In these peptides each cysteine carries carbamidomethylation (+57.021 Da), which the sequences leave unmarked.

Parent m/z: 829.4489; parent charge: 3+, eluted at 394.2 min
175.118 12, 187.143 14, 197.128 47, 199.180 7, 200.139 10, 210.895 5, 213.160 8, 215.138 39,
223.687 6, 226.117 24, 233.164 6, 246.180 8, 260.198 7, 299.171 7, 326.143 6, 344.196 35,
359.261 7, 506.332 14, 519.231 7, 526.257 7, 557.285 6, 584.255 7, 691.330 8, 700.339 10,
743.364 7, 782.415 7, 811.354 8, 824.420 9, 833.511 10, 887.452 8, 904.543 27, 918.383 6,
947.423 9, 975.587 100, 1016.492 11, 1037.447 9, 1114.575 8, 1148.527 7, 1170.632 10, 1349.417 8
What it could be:
1. ITFPQKGDEGPNNIAADIVFIVK | 0.90
PTMs: none | Chemical formula: C114H180N28O34 | Monoisotopic mass: 2485.3217 Da | Precursor mass error: +1.3 ppm | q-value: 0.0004 | Protein match: DnaJ homolog subfamily B member 13 (TRIADDRAFT_25148, B3RYC3) | Location: 193-215 | Stretches of unproven order: I1-T2, F3-D8, G10-I14, D17-V19
Annotation:
187.143 a2
197.128 b2-H2O
213.160 int. IV
215.138 b2
226.117 int. PQ
246.180 y2
299.171 int. NIA
326.143 int. PNN
344.196 b3-H2O
359.261 y3
506.332 y4
526.257 int. PQKGD
691.330 b13-NH3^2
833.511 y7
887.452 b8
904.543 y8
975.587 y9
1016.492 b9
1170.632 b22^2

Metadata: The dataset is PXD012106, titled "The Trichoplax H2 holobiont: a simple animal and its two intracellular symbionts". Source species: Trichoplax sp. H2. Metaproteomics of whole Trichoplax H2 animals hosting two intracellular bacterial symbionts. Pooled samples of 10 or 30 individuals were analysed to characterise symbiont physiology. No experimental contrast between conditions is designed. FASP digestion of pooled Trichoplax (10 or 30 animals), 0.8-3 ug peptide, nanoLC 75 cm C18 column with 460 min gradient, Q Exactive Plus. Sample conditions: material: whole animals. Proteins were cut into peptides with trypsin. These are HCD spectra.